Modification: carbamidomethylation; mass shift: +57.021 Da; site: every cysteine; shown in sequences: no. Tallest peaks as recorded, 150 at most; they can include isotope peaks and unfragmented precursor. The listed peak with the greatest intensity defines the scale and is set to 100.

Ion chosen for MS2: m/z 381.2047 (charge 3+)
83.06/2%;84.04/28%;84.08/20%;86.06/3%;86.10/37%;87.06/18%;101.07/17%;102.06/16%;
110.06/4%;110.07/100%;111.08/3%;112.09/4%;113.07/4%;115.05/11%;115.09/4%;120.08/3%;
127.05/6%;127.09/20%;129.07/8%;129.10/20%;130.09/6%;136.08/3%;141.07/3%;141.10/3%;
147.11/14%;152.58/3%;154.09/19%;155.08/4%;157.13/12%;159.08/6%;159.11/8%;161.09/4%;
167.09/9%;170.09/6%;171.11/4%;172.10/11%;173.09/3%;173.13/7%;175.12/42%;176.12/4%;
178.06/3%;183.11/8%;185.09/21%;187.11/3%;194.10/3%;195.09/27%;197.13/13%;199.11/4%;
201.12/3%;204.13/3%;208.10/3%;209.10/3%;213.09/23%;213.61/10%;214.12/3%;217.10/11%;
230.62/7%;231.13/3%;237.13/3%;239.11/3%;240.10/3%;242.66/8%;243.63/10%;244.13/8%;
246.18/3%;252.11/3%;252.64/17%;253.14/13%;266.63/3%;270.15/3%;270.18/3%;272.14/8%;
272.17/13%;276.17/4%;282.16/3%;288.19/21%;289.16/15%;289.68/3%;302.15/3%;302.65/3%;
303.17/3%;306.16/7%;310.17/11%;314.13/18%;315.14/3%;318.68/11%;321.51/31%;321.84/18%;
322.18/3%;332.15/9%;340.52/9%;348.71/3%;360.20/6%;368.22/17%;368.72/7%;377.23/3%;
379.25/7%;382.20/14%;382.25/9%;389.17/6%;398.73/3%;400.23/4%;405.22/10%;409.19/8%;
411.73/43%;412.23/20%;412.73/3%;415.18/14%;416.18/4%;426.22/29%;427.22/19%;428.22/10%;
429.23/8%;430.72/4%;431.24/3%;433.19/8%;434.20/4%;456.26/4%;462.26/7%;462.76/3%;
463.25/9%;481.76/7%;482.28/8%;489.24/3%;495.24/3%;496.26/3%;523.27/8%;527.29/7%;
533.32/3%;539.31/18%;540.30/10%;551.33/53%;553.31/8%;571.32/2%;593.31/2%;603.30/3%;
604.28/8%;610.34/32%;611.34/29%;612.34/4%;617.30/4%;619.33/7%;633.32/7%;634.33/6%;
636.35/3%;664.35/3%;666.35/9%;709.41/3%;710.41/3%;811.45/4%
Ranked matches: {"HGHTVALHNR": 0.99}
Chemical formula: C48H76N20O13
Theoretical neutral mass: 1140.5901 Da
Intensity explained: 31%
Source protein: 6-phosphogluconate dehydrogenase, decarboxylating (RAM_02020, A0A9R0NQT7)
Species: Amycolatopsis mediterranei
Precursor neutral mass: 1140.592 Da
Stretches of unproven order: H1-G2
Annotated peaks:
- 110.07: imm(H)
- 175.12: y1
- 86.10: imm(L/I)
- 610.34: y5
- 426.22: y3
- 195.09: b2
- 314.13: b3-H2O
- 87.06: imm(N)
- 539.31: y4
- 289.16: y2
- 415.18: b4-H2O
- 217.10: b4++
- 213.61: y3++
- 332.15: b3
- 167.09: a2
- 433.19: b4
- 272.14: y2-NH3
- 409.19: y3-NH3
- 176.12: y1 isotope
- 112.09: imm(R-NH3)
- 434.20: b4 isotope
- 266.63: b5++
- 603.30: b6
- 709.41: y6
- 315.14: b3-H2O isotope
- 302.15: b6++
- 111.08: imm(H) isotope
- 214.12: y3++ isotope
- 208.10: b4-H2O++
- 270.15: y4++
- 593.31: y5-NH3

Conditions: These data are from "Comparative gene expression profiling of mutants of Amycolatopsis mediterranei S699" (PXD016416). organism=Amycolatopsis mediterranei S699. Sample conditions: material: cells. Protein digestion was performed with trypsin. Which instrument? Q Exactive.